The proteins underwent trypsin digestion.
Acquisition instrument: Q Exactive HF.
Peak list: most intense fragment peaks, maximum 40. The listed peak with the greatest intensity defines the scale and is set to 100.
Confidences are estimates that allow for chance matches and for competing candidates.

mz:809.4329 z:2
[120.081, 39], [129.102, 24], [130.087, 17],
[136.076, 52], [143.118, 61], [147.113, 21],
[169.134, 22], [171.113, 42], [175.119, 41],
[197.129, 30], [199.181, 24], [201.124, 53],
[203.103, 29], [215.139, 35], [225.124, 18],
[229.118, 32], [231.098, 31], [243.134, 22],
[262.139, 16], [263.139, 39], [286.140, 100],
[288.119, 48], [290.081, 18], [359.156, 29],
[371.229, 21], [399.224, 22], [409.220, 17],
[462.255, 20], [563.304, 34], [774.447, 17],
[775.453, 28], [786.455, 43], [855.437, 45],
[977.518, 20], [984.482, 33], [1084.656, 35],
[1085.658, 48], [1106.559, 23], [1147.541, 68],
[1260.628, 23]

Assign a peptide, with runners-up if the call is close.
1. GIDIIESDLVTTVDK 99%

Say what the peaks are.
129.102 → y1-H2O
130.087 → y1-NH3
143.118 → a2
147.113 → y1
171.113 → b2
262.139 → y2
286.140 → b3
371.229 → a4
399.224 → b4
462.255 → y4
563.304 → y5
775.453 → y7
977.518 → y9
1106.559 → y10
Another precursor seems to contribute: TEGAIYEGFLEYAR, 2+, precursor 809.89. Ions: y1 175.119, b2 231.098, b3 288.119, b4 359.156, y3 409.220, y7 855.437, y8 984.482, y9 1147.541, y10 1260.628